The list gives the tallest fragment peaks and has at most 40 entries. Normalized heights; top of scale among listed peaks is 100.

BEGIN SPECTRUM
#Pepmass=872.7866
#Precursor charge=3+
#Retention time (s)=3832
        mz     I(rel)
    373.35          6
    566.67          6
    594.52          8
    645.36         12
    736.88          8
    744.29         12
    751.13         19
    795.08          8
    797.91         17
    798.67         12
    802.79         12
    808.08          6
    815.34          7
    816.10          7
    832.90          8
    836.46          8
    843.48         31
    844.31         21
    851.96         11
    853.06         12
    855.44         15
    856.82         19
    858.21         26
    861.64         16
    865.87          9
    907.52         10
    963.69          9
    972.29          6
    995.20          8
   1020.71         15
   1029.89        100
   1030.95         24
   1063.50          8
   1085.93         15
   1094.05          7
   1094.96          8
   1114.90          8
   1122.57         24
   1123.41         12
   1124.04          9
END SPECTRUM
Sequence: (pyro)-QNFGEDEVTIIVTGLPQTSETVKK (prob. 0.90)
Formula: C115H186N28O41 | Monoisotopic mass: 2615.3330 Da | Mass error: +1.9 ppm | Share of listed intensity explained: 39% | Bonds covered: 10 of 23 | Species: Drosophila melanogaster | Residues whose order the peaks leave open: Q1-N2, T9-I10, I11-T13, L15-K24
Fragment assignments:
mz,ion
373.35,b3
594.52,y11 2+
744.29,b14 2+
751.13,y14 2+
797.91,y22 3+
858.21,y16 2+
907.52,y17 2+
972.29,y18 2+
1020.71,y19-H2O 2+
1029.89,y19 2+
1094.05,y20 2+

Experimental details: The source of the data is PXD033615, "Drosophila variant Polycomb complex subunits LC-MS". Organism: Drosophila melanogaster. Affinity purification mass spectrometry of crosslinked Polycomb complex subunits from Drosophila embryo nuclei was used to identify alternative PRC2 forms and variant PRC1 complexes. Tagged bait proteins were purified with BioTAP-XL tandem affinity purification or a split-tag approach that requires two subunits to be tagged at once. Experimental condition: material: embryo nuclear extract; time: 12 to 24 h embryos; treatment: bait Ez and Jarid2 (split-tag); genotype: split-tag transgenic line; method: split-tag affinity purification. The proteins had been digested by trypsin. The fragments were produced by CID. Low-resolution MS/MS; allow 0.5 m/z on fragment masses.